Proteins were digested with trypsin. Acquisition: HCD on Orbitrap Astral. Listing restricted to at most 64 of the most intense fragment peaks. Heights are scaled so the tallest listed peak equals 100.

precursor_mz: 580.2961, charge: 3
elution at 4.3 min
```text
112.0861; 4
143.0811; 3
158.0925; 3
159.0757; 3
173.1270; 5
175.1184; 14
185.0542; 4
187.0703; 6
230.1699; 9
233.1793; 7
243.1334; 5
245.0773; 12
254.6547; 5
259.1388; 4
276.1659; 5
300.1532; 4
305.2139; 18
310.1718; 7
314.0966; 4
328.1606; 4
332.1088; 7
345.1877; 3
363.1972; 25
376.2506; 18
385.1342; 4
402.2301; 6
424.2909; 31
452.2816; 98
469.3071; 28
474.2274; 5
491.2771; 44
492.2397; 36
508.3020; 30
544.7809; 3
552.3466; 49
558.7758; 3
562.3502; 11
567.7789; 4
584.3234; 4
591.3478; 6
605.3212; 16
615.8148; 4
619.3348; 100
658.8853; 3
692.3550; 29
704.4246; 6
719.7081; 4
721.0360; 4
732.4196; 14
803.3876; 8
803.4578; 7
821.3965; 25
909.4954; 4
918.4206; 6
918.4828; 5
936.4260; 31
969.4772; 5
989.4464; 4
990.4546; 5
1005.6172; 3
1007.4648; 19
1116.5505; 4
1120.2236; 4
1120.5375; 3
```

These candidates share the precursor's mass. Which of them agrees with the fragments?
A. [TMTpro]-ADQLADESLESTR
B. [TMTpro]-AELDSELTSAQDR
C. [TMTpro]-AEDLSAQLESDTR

The answer is [TMTpro]-ADQLADESLESTR, option A. Matched ions (b and y): 16 for A, 2 for B and 3 for C.

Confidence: secure, 99%
Marked peaks:
- immonium R-NH3, 112.0861
- y1-NH3, 158.0925
- internal AD-CO, 159.0757
- y1, 175.1184
- internal AD, 187.0703
- internal LE, 243.1334
- internal DE, 245.0773
- y2-NH3, 259.1388
- y2, 276.1659
- internal LAD, 300.1532
- intact tag, 305.2139
- internal DES-H2O, 314.0966
- internal DES, 332.1088
- y3-H2O, 345.1877
- y3, 363.1972
- b1, 376.2506
- y4-H2O, 474.2274
- b2, 491.2771
- y4, 492.2397
- y5, 605.3212
- b3, 619.3348
- y6, 692.3550
- a4, 704.4246
- b4, 732.4196
- y7-H2O, 803.3876
- b5, 803.4578
- y7, 821.3965
- y8-H2O, 918.4206
- b6, 918.4828
- y8, 936.4260
- y9-H2O, 989.4464
- y9, 1007.4648
- b8-H2O, 1116.5505
- y10, 1120.5375